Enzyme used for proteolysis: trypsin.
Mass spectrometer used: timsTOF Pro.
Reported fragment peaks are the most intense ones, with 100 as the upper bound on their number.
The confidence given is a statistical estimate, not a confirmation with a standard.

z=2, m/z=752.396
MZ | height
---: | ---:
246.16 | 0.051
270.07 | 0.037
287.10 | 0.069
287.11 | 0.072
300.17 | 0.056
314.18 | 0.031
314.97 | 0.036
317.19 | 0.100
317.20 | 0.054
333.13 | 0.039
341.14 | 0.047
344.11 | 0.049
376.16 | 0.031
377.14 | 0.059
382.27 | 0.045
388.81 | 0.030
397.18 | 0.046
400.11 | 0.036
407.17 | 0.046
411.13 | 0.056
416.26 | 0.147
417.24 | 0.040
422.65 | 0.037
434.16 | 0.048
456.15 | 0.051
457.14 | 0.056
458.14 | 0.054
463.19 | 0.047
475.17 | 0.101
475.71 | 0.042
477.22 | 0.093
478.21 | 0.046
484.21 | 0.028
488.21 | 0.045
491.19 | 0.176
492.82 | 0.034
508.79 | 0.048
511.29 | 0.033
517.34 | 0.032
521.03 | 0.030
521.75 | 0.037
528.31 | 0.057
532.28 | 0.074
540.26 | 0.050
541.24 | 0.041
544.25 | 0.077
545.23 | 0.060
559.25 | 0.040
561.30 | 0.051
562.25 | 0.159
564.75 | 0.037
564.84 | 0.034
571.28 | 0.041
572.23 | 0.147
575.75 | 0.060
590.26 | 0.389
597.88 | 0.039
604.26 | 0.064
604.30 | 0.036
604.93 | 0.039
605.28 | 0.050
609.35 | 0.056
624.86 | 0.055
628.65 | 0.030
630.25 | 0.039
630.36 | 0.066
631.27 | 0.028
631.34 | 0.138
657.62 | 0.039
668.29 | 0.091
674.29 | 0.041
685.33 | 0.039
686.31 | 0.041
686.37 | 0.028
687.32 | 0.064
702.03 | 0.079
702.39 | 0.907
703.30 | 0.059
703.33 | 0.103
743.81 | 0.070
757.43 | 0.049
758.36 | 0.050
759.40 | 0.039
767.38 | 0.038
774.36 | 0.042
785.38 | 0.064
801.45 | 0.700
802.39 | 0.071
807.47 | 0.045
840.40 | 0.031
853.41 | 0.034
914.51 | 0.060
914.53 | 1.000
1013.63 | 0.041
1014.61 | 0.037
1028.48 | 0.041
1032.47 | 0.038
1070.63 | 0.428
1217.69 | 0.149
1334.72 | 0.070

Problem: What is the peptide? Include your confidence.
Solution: NGDFGVLVATNVAAR - very strong, 99%

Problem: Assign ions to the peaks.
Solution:
914.53 y9
702.39 y7
801.45 y8
1070.63 y11
590.26 b6
491.19 b5
562.25 a6
1217.69 y12
416.26 y4
631.34 y6
703.33 b7
317.19 y3
802.39 b8
287.10 b3
785.38 b8-NH3
377.14 internal GDFG
609.35 y12 2+
300.17 y3-NH3
246.16 y2
434.16 b4
463.19 a5
1013.63 y10
686.31 b7-NH3
685.33 b7-H2O
270.07 b3-NH3
686.37 y14-H2O 2+

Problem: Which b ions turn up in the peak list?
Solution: b3, b4, b5, b6, b7 and b8.

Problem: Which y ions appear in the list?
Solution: y2, y3, y4, y6, y7, y8, y9, y10, y11 and y12.

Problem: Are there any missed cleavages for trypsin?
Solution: No missed cleavages.